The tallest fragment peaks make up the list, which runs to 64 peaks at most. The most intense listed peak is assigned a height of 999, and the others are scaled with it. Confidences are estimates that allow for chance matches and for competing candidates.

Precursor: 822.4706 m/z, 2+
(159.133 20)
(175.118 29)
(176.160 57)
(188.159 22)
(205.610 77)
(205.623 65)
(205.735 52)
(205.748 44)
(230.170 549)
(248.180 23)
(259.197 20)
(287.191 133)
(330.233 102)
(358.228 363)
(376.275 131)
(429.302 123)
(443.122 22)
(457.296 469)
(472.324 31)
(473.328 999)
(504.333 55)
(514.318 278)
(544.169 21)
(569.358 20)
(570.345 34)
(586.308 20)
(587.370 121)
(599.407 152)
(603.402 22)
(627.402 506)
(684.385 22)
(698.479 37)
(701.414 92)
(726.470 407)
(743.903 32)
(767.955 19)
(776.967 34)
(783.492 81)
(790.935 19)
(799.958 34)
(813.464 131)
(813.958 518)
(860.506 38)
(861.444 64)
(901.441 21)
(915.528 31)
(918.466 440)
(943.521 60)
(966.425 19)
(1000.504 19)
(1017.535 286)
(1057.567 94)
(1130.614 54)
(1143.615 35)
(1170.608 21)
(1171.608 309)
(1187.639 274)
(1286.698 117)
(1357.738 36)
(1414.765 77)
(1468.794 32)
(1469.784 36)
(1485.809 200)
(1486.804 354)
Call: [+229.1629]-GAVGIVGC[+57.0215]NNPK[+229.1629] (confidence 99%)
Modifications: a TMT 6/10/11-plex tag on the N-terminus, carbamidomethylation on C8 and a TMT 6/10/11-plex tag on K12
Elemental formula: C65[13C]8H124N18[15N]2O20S
Error: +2.2 ppm
Share of listed intensity explained: 83%
Backbone bonds with an ion: 11 of 11
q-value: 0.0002
Order taken from the database: none
Marked peaks:
230.170  intact tag
259.197  a1
287.191  b1
330.233  a2
358.228  b2
376.275  y1
429.302  a3
457.296  b3
473.328  y2
514.318  b4
569.358  y3-H2O
570.345  y3-NH3
587.370  y3
599.407  a5
627.402  b5
684.385  y4-NH3
698.479  a6
701.414  y4
726.470  b6
783.492  b7
813.464  precursor-H2O 2+
813.958  precursor-NH3 2+
861.444  y5
901.441  y6-NH3
915.528  a8
918.466  y6
943.521  b8
1000.504  y7-NH3
1017.535  y7
1057.567  b9
1130.614  y8
1143.615  a10
1170.608  y9-NH3
1171.608  b10
1187.639  y9
1286.698  y10
1357.738  y11

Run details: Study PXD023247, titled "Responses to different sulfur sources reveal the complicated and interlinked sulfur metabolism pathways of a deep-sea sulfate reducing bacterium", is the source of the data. Species sampled: Oceanidesulfovibrio marinus. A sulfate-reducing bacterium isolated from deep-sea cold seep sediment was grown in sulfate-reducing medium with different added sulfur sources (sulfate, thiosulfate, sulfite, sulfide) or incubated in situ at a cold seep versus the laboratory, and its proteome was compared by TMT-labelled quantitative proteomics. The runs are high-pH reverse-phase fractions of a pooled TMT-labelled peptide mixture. Sample details: run type: fraction series; strain: CS1; material: cells. Peptides were produced with trypsin as the protease. Spectra from Q Exactive Plus, fragmentation method HCD.